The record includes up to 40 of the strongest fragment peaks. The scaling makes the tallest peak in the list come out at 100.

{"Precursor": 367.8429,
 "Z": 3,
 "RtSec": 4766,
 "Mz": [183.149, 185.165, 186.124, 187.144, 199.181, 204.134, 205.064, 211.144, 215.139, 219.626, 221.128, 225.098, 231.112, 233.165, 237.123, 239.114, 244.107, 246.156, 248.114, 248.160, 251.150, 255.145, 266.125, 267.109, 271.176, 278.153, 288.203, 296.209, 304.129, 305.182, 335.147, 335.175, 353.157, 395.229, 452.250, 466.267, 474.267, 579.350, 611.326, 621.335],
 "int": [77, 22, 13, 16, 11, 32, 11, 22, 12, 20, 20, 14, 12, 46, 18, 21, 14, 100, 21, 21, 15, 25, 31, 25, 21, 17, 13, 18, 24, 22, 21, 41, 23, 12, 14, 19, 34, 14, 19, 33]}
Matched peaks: 278.153 (y(2) +MK), 335.175 (y(3) +G), 266.125 (b(3) +GAH), 353.157 (b(4) +S), 248.114 (b(3)-H2O), 335.147 (b(4)-H2O)
Sequence: GAHSLDWGMK
Certainty: 90%
Modifications: none
Elemental formula: C48H72N14O14S
Monoisotopic mass: 1100.5073 Da
Share of listed intensity explained: 16%
Bonds covered: 4 of 9
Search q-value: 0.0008
Protein: Uncharacterized protein (CT1773, Q8KBL3)
Protein positions: 28-37
Precursor neutral mass: 1100.507 Da
Order not fixed by the main ion series: G1-H3, L5-W7, M9-K10

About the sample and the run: Sampled organism(s): Chlorobaculum tepidum TLS. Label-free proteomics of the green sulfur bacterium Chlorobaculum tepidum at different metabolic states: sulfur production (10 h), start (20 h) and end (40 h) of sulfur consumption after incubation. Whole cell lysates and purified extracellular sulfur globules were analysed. Conditions of this sample: material: whole cell lysate; time: 20 hours post incubation. The peptides come from proteins digested with trypsin. These are HCD spectra.